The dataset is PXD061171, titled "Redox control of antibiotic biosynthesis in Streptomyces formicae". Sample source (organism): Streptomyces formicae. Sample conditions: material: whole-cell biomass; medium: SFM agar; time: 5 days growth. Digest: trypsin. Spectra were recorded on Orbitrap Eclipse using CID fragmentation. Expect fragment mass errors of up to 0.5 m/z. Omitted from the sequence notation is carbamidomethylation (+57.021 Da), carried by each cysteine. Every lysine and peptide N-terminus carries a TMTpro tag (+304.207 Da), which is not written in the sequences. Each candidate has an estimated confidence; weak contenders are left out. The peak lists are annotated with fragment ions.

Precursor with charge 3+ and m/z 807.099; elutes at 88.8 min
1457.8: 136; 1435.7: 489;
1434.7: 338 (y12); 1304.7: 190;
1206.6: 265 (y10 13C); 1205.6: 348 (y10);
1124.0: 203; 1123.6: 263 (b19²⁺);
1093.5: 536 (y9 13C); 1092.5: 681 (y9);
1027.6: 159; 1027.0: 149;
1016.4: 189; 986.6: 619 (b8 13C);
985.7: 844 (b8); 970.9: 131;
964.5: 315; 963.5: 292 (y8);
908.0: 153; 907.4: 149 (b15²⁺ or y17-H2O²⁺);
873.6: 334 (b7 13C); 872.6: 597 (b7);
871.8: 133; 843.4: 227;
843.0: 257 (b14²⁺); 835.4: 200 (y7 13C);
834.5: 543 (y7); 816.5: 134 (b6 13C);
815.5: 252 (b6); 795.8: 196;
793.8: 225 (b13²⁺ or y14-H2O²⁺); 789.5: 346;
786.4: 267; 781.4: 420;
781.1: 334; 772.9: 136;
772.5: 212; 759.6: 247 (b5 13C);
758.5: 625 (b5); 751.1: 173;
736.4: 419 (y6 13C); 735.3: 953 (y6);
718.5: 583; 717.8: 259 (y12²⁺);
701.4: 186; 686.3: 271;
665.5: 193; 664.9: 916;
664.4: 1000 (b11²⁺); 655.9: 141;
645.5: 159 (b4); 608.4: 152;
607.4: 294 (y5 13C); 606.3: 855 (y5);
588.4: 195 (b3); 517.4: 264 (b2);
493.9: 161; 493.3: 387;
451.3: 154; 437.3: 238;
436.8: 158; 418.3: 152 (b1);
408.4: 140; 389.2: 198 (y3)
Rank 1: IVAGLGGIDNIEEVEGCITR (fair, 80%); else IVAGLGGLDNIEEVEGCITR (speculative, 15%)